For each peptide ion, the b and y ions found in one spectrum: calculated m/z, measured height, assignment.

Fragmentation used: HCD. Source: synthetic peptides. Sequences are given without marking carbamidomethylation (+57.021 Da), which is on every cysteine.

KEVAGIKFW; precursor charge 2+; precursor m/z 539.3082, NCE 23
205.097 Th / 69 y1;
258.145 Th / 19 b2;
352.166 Th / 100 y2;
357.213 Th / 35 b3;
428.250 Th / 46 b4;
437.263 Th / 81 b8++;
480.261 Th / 42 y3;
485.272 Th / 8 b5;
593.345 Th / 8 y4;
598.356 Th / 50 b6;
650.366 Th / 31 y5;
721.403 Th / 42 y6;
726.451 Th / 65 b7;
820.472 Th / 58 y7;
873.519 Th / 35 b8;
949.514 Th / 65 y8

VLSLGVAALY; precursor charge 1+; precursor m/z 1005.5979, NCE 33
182.081 Th / 13 y1;
213.160 Th / 40 b2;
295.165 Th / 38 y2;
300.192 Th / 66 b3;
366.202 Th / 15 y3;
470.297 Th / 100 b5;
569.366 Th / 51 b6;
640.403 Th / 49 b7;
711.440 Th / 60 b8

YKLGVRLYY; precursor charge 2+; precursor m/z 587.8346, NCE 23
182.081 Th / 5 y1;
292.166 Th / 52 b2;
345.145 Th / 4 y2;
405.250 Th / 18 b3;
462.271 Th / 1 b4;
497.298 Th / 32 b8++;
506.303 Th / 29 y8++;
561.340 Th / 3 b5;
614.330 Th / 7 y4;
713.398 Th / 4 y5;
717.441 Th / 2 b6;
770.420 Th / 41 y6;
830.525 Th / 3 b7;
883.504 Th / 100 y7;
993.588 Th / 4 b8;
1011.599 Th / 2 y8

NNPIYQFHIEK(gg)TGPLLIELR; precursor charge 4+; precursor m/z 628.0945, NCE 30
175.119 Th / 12 y1;
229.093 Th / 73 b2;
265.668 Th / 7 y4++;
288.203 Th / 35 y2;
322.211 Th / 6 y5++;
326.146 Th / 7 b3;
417.246 Th / 44 y3;
427.279 Th / 33 y7++;
530.330 Th / 100 y4;
564.285 Th / 16 b9++;
627.382 Th / 8 y10++;
636.695 Th / 5 y15+++;
643.414 Th / 94 y5;
691.049 Th / 24 y16+++;
691.904 Th / 5 y11++;
728.744 Th / 7 y17+++;
748.446 Th / 5 y12++;
756.498 Th / 26 y6;
761.095 Th / 81 y18+++;
816.975 Th / 17 y13++;
853.551 Th / 49 y7;
890.509 Th / 17 y14++;
910.572 Th / 50 y8;
954.539 Th / 13 y15++;
1011.620 Th / 31 y9;
1036.070 Th / 80 y16++;
1092.612 Th / 17 y17++;
1382.800 Th / 5 y11

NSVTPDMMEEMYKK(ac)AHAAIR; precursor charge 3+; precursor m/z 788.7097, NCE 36
175.119 Th / 61 y1;
202.082 Th / 79 b2;
288.203 Th / 11 y2;
301.151 Th / 67 b3;
359.240 Th / 23 y3;
402.198 Th / 24 b4;
430.277 Th / 36 y4;
468.791 Th / 11 y8++;
550.322 Th / 9 y9++;
567.336 Th / 54 y5;
615.842 Th / 8 y10++;
638.373 Th / 92 y6;
680.364 Th / 8 y11++;
808.479 Th / 100 y7;
810.405 Th / 8 y13++;
875.925 Th / 31 y14++;
933.439 Th / 28 y15++;
936.574 Th / 70 y8;
981.965 Th / 46 y16++;
1032.489 Th / 10 y17++;
1099.637 Th / 78 y9;
1230.678 Th / 52 y10;
1359.720 Th / 48 y11;
1488.763 Th / 30 y12;
1619.803 Th / 11 y13

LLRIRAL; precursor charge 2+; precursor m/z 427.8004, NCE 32
132.102 Th / 4 y1;
203.139 Th / 2 y2;
227.175 Th / 2 b2;
314.716 Th / 2 y5++;
326.734 Th / 8 b5++;
359.240 Th / 2 y3;
371.258 Th / 100 y6++;
383.277 Th / 2 b3;
472.324 Th / 7 y4

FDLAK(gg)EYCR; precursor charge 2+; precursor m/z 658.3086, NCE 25
175.119 Th / 15 y1;
263.103 Th / 39 b2;
335.150 Th / 20 y2;
376.187 Th / 43 b3;
435.200 Th / 13 y5++;
447.224 Th / 16 b4;
470.719 Th / 22 y6++;
498.213 Th / 34 y3;
527.261 Th / 100 y7++;
584.774 Th / 25 y8++;
627.255 Th / 78 y4;
689.362 Th / 27 b5;
818.404 Th / 11 b6;
869.393 Th / 83 y5;
940.431 Th / 75 y6;
981.468 Th / 7 b7;
1053.515 Th / 24 y7;
1141.498 Th / 7 b8;
1168.542 Th / 7 y8

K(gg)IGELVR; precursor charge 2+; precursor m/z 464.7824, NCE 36
175.119 Th / 15 y1;
274.187 Th / 3 y2;
356.229 Th / 1 b2;
387.271 Th / 10 y3;
413.251 Th / 2 b3;
516.314 Th / 4 y4;
573.336 Th / 100 y5;
686.420 Th / 35 y6

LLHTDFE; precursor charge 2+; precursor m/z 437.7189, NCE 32
148.060 Th / 100 y1;
290.658 Th / 16 b5++;
295.129 Th / 10 y2;
364.234 Th / 39 b3;
465.282 Th / 8 b4;
580.309 Th / 74 b5;
648.262 Th / 5 y5;
727.377 Th / 16 b6

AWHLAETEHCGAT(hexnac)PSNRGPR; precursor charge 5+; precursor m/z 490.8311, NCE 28
175.119 Th / 3 y1;
258.124 Th / 38 b2;
329.193 Th / 3 y3;
392.215 Th / 18 y7++;
395.183 Th / 100 b3;
508.267 Th / 28 b4;
538.251 Th / 11 b9++;
579.304 Th / 12 b5;
581.601 Th / 31 y14+++;
646.777 Th / 9 b11++;
682.296 Th / 8 b12++;
708.346 Th / 9 b6;
871.897 Th / 14 y14++;
938.437 Th / 10 b8

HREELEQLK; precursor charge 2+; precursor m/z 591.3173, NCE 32
147.113 Th / 39 y1;
260.197 Th / 29 y2;
294.167 Th / 7 b2;
333.172 Th / 5 b5++;
388.255 Th / 10 y3;
397.693 Th / 14 b6++;
423.210 Th / 3 b3;
461.723 Th / 100 b7++;
517.298 Th / 5 y4;
518.265 Th / 19 b8++;
522.788 Th / 5 y8++;
552.253 Th / 11 b4;
630.382 Th / 5 y5;
665.337 Th / 8 b5;
794.379 Th / 42 b6;
888.467 Th / 5 y7;
922.438 Th / 60 b7;
1035.522 Th / 27 b8

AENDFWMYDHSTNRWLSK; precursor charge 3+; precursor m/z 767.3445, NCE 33
147.113 Th / 19 y1;
201.087 Th / 97 b2;
234.145 Th / 28 y2;
315.130 Th / 11 b3;
347.229 Th / 11 y3;
430.157 Th / 22 b4;
496.270 Th / 3 y8++;
533.308 Th / 7 y4;
564.799 Th / 56 y9++;
622.313 Th / 17 y10++;
689.409 Th / 7 y5;
703.844 Th / 53 y11++;
763.305 Th / 4 b6;
769.364 Th / 100 y12++;
803.452 Th / 10 y6;
862.404 Th / 100 y13++;
904.500 Th / 21 y7;
935.938 Th / 61 y14++;
977.402 Th / 3 b15++;
991.532 Th / 54 y8;
993.452 Th / 31 y15++;
1033.944 Th / 4 b16++;
1050.473 Th / 47 y16++;
1128.591 Th / 54 y9;
1243.618 Th / 29 y10;
1406.681 Th / 21 y11;
1537.722 Th / 10 y12